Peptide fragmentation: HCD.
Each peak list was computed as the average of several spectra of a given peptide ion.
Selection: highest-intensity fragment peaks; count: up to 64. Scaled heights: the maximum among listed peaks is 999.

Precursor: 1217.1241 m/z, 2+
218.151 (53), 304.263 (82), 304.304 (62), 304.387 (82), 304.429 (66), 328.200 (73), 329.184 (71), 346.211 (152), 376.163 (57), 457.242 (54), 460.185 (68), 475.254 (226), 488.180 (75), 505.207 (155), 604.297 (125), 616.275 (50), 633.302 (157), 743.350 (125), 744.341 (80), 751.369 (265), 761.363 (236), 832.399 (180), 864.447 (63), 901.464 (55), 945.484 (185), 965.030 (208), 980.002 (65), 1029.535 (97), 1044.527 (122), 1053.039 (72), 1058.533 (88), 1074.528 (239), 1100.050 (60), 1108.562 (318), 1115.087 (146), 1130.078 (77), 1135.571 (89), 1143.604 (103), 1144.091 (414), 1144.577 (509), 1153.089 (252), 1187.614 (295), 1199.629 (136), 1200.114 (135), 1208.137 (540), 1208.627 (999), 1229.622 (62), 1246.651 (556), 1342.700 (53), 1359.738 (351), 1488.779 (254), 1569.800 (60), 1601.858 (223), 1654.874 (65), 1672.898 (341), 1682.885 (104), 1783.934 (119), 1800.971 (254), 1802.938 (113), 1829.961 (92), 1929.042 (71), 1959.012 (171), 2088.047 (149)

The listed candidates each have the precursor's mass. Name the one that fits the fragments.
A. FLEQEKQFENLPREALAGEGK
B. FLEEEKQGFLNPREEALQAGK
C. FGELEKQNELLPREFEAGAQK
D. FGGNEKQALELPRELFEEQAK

Choose D, FGGNEKQALELPRELFEEQAK.

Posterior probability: 99%
Matched peaks: 218.151 (y2); 346.211 (y3); 475.254 (y4); 604.297 (y5); 751.369 (y6); 864.447 (y7); 1246.651 (y10); 1359.738 (y11); 1488.779 (y12); 1601.858 (y13); 1672.898 (y14); 1800.971 (y15); 1929.042 (y16); 965.030 (y16^2); 1115.087 (y19^2); 1143.604 (y20^2); 376.163 (b4); 505.207 (b5); 633.302 (b6); 761.363 (b7); 832.399 (b8); 945.484 (b9); 1074.528 (b10); 1187.614 (b11); 1569.800 (b14); 1682.885 (b15); 1829.961 (b16); 1959.012 (b17); 980.002 (b17^2); 2088.047 (b18); 1044.527 (b18^2); 1108.562 (b19^2); 1144.091 (b20^2); 328.200 (y3-H2O); 329.184 (y3-NH3); 457.242 (y4-H2O); 1229.622 (y10-NH3); 1342.700 (y11-NH3); 1654.874 (y14-H2O); 1783.934 (y15-NH3); 488.180 (b5-NH3); 616.275 (b6-NH3); 743.350 (b7-H2O); 744.341 (b7-NH3); 1100.050 (b19-NH3^2); 1135.571 (b20-NH3^2); 1208.137 (prec-H2O^2); 1208.627 (prec-NH3^2); 1144.577 (b20^2 13C)